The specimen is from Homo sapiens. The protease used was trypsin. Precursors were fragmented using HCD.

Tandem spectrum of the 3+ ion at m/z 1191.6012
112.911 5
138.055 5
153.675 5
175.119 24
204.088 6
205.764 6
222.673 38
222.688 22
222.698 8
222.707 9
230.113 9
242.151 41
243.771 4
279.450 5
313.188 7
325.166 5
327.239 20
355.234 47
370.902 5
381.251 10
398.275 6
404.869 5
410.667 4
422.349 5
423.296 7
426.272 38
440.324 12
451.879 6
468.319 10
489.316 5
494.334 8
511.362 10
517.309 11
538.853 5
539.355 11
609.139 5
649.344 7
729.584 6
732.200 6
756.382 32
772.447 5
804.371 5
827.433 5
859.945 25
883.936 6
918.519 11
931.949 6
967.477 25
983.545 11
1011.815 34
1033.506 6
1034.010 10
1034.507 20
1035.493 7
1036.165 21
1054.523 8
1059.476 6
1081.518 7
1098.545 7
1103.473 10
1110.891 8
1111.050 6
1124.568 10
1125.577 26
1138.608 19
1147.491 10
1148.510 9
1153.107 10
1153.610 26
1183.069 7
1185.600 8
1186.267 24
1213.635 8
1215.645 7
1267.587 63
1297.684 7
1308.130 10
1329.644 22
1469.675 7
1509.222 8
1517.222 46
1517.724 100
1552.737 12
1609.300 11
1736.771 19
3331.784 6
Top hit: AGLLLAPGHQGPQRPVKDEPQDGENPNPPNWSR via the M+1 peak (90%)
Modifications: none; Elemental formula: C155H239N49O49; Theoretical neutral mass: 3570.7716 Da; Share of listed intensity explained: 46%; Bond coverage: 11 of 32; Source protein: Nitric oxide-associated protein 1 (NOA1, Q8NC60); Position in protein: 275-307; Stretches of unproven order: A1-L3, P7-D18, P20-D22, G23-E24, P26-N27, P28-S32
Peak annotations: 175.119 -> y1+ +R, 756.382 -> y6+, 967.477 -> y8+ +PN, 1081.518 -> y9+ +N, 1267.587 -> y11+ +GE, 804.371 -> y14++ +PQD, 1736.771 -> y15+ +E, 1517.222 -> y27++, 1552.737 -> y28++ +A, 1609.300 -> y29++ +L, 1110.891 -> y30+++ +L, 242.151 -> b3+ +AGL, 355.234 -> b4+ +L, 468.319 -> b5+ +L, 539.355 -> b6+ +A, 918.519 -> b18++, 1153.107 -> b22++, 327.239 -> a4+, 440.324 -> a5+, 511.362 -> a6+, 1185.600 -> parent-NH3+++, 1153.610 -> b22++ iso1, 1517.724 -> y27++ iso1